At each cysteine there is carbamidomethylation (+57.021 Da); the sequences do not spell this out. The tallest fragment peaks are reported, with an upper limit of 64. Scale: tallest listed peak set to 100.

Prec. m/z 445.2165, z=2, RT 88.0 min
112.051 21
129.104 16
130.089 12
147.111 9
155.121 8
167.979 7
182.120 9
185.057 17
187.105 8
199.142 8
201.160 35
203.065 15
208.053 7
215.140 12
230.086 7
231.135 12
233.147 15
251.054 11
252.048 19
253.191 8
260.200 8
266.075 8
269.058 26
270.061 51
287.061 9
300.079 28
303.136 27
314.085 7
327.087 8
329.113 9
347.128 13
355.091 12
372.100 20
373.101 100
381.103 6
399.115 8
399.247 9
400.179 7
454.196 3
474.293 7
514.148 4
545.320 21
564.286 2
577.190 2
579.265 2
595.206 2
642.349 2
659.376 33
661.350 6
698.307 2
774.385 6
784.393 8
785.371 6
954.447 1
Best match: DDNADVLK
ID confidence: high
Mods: none | Chemical formula: C36H60N10O16 | Theoretical neutral mass: 888.4189 Da | Backbone bonds with an ion: 6 of 7 | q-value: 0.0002 | Observed mass: 888.418 Da | Residues the ladder does not order: D5-V6
What each peak is: 129.104: y1-H2O | 130.089: y1-NH3 | 147.111: y1 | 203.065: a2 | 260.200: y2 | 327.087: b3-H2O | 399.115: b4-NH3 | 474.293: y4 | 514.148: b5-NH3 | 545.320: y5 | 642.349: y6-NH3 | 659.376: y6 | 774.385: y7

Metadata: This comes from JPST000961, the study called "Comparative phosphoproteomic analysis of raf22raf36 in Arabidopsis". The sample derives from Arabidopsis thaliana. The study examines how the Raf-like kinases Raf36 and Raf22, which act downstream of SnRK2 kinases, shape abscisic acid (ABA) signalling in Arabidopsis. Phosphoproteomes of wild-type and raf22raf36-1 double mutant plants were compared to find proteins phosphorylated downstream of these kinases. Peptides were produced with trypsin as the protease. Acquisition was done on TripleTOF 5600.